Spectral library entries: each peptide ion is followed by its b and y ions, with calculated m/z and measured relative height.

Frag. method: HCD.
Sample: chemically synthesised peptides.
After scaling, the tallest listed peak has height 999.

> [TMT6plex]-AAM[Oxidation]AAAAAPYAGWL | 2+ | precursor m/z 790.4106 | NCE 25
318.1812	80	y2
375.2027	30	y3
446.2398	30	y4
590.3170	20	b4
661.3541	50	b5
706.3559	260	y6
732.3912	90	b6
777.3930	50	y7
803.4283	240	b7
874.4654	999	b8
1134.5815	70	b10
1205.6187	70	b11
1262.6400	260	b12

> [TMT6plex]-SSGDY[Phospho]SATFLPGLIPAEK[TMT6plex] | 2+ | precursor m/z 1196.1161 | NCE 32
317.2022	50	b1
376.2757	160	y1
404.2343	40	b2
461.2557	20	b3
505.3183	70	y2
576.2827	150	b4
673.4082	999	y4
786.4922	120	y5
819.3123	30	b5
899.5764	30	y6
906.3444	30	b6
956.5978	40	y7
977.3815	60	b7
1053.6505	549	y8
1078.4292	50	b8
1166.7346	80	y9
1225.4976	110	b9
1313.8031	30	y10
1338.5817	380	b10
1414.8507	30	y11
1485.8878	10	y12
1492.6559	10	b12
1605.7399	50	b13
1718.8240	100	b14
1815.9495	10	y14

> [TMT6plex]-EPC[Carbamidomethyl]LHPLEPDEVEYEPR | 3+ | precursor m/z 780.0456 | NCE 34
175.1190	78	y1
272.1717	656	y2
359.2128	265	b1
401.2143	31	y3
433.7232	765	b5^2+
482.2496	125	b6^2+
538.7916	265	b7^2+
564.2776	140	y4
567.2591	47	y9^2+
603.3129	609	b8^2+
616.2962	312	b3
651.8394	31	b9^2+
693.3203	125	y5
709.3528	78	b10^2+
729.3802	905	b4
736.8488	172	y12^2+
773.8741	62	b11^2+
792.3887	156	y6
823.4083	78	b12^2+
866.4392	734	b5
887.9296	94	b13^2+
921.4312	234	y7
1033.9825	62	b15^2+
1036.4581	78	y8
1133.5110	999	y9
1205.6187	47	b8
1262.5536	250	y10
1375.6376	125	y11
1472.6903	437	y12

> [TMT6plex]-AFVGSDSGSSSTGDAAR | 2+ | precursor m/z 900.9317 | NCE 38
175.1190	410	y1
246.1561	50	y2
301.2073	719	b1
317.1932	999	y3
432.2201	30	y4
448.2757	599	b2
489.2416	40	y5
547.3442	230	b3
590.2892	30	y6
604.3656	80	b4
677.3213	30	y7
691.3976	40	b5
764.3533	30	y8
806.4246	170	b6
851.3854	10	y9
893.4566	30	b7
908.4068	40	y10
950.4781	40	b8
995.4388	250	y11
1037.5101	30	b9
1110.4658	30	y12
1124.5421	20	b10
1197.4978	30	y13
1211.5742	10	b11
1254.5193	140	y14
1353.5876	60	y15
1484.6703	30	b14
1500.6561	40	y16
1626.7445	10	b16

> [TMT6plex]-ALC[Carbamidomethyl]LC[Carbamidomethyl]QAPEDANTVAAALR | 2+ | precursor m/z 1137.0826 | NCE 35
175.1190	330	y1
288.2030	50	y2
301.2073	539	b1
359.2401	90	y3
414.2914	400	b2
430.2773	120	y4
501.3144	120	y5
574.3220	579	b3
600.3828	140	y6
687.4061	320	b4
847.4368	350	b5
886.5105	929	y9
975.4953	559	b6
1001.5374	200	y10
1046.5325	699	b7
1227.6328	999	y12
1298.6699	480	y13
1387.6548	200	b10
1426.7285	170	y14
1586.7592	360	y15
1699.8431	160	y16
1859.8739	170	y17
1972.9579	80	y18

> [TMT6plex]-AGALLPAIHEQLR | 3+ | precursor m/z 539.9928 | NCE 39
175.1190	110	y1
288.2030	30	y2
301.2073	40	b1
341.6852	340	y5^2+
358.2288	50	b2
398.2272	80	y6^2+
416.2616	130	y3
429.2659	679	b3
433.7458	50	y7^2+
482.2722	180	y8^2+
542.3500	999	b4
545.3042	270	y4
655.4340	460	b5
682.3631	380	y5
752.4868	10	b6
795.4471	110	y6
823.5239	90	b7
866.4843	110	y7
936.6080	20	b8
963.5370	240	y8

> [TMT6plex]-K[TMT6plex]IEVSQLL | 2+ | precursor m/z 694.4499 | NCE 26
132.1019	10	y1
245.1860	50	y2
373.2445	10	y3
464.8152	110	b4^2+
508.3312	110	b5^2+
572.3605	899	b6^2+
587.4281	30	b1
628.9026	999	b7^2+
700.5121	10	b2
829.5547	30	b3
928.6232	40	b4
1015.6552	30	b5
1143.7137	30	b6

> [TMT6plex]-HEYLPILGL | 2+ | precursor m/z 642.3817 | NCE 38
132.1019	100	y1
189.1234	200	y2
302.2074	110	y3
367.2291	120	b1
386.7132	559	b4^2+
435.2396	460	b5^2+
491.7816	20	b6^2+
496.2717	280	b2
512.3442	40	y5
659.3350	500	b3
772.4191	999	b4
869.4719	80	b5
982.5559	160	b6

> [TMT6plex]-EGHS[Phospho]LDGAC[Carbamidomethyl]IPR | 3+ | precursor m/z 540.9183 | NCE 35
175.1190	400	y1
272.1717	430	y2
277.1502	450	b3^2+
359.2128	150	b1
360.6494	410	b4^2+
385.2558	150	y3
416.2343	350	b2
474.7049	270	b6^2+
503.2156	80	b7^2+
545.2864	539	y4
553.2932	210	b3
616.3235	230	y5
673.3450	999	y6
788.3719	749	y7
901.4560	120	y8

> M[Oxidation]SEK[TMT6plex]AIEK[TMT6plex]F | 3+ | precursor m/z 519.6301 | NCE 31
166.0863	90	y1
235.0747	90	b2
361.1912	220	b4^2+
364.1173	60	b3
396.7098	140	b5^2+
523.3442	390	y2
597.3865	270	y6^2+
652.3867	999	y3
661.9078	170	y7^2+
705.4238	200	y8^2+
721.3752	50	b4
765.4708	300	y4
792.4123	40	b5
836.5079	230	y5

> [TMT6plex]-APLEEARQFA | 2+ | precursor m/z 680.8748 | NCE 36
237.1234	40	y2
301.2073	669	b1
365.1819	20	y3
398.2601	50	b2
498.7874	180	b7^2+
511.3441	150	b3
521.2831	60	y4
530.7747	30	y9^2+
562.8167	60	b8^2+
592.3202	340	y5
636.3509	40	b9^2+
640.3867	280	b4
721.3628	180	y6
769.4293	400	b5
840.4664	140	b6
850.4053	100	y7
963.4894	100	y8
996.5676	20	b7
1060.5422	999	y9

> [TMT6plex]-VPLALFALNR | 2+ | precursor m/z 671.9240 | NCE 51
175.1190	749	y1
289.1619	160	y2
329.2386	999	b1
402.2459	110	y3
426.2914	110	b2
473.2831	160	y4
539.3754	330	b3
610.4125	749	b4
620.3515	120	y5
723.4966	260	b5
733.4355	50	y6
804.4727	90	y7
870.5651	30	b6
917.5567	50	y8
1014.6095	120	y9

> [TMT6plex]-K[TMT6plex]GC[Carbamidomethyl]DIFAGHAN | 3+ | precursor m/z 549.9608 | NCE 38
133.0608	100	y1
204.0979	70	y2
294.2177	20	b1^2+
322.7284	10	b2^2+
341.1568	40	y3
398.1783	20	y4
402.7437	20	b3^2+
460.2572	999	b4^2+
516.7993	420	b5^2+
587.4281	10	b1
590.3334	420	b6^2+
625.8520	370	b7^2+
654.3627	819	b8^2+
919.5071	20	b4
1032.5912	10	b5
1307.7183	10	b8

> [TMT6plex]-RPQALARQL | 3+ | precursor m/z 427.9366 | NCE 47
132.1019	392	y1
193.6393	125	b1^2+
260.1605	107	y2
306.1950	321	b3^2+
341.7135	749	b4^2+
386.2713	196	b1
398.2556	839	b5^2+
400.2429	54	y7^2+
416.2616	125	y3
433.7741	357	b6^2+
483.3241	981	b2
487.2987	999	y4
511.8247	71	b7^2+
600.3828	321	y5
611.3827	107	b3
671.4199	268	y6
682.4198	196	b4
795.5038	125	b5
799.4785	71	y7
866.5410	71	b6
896.5312	196	y8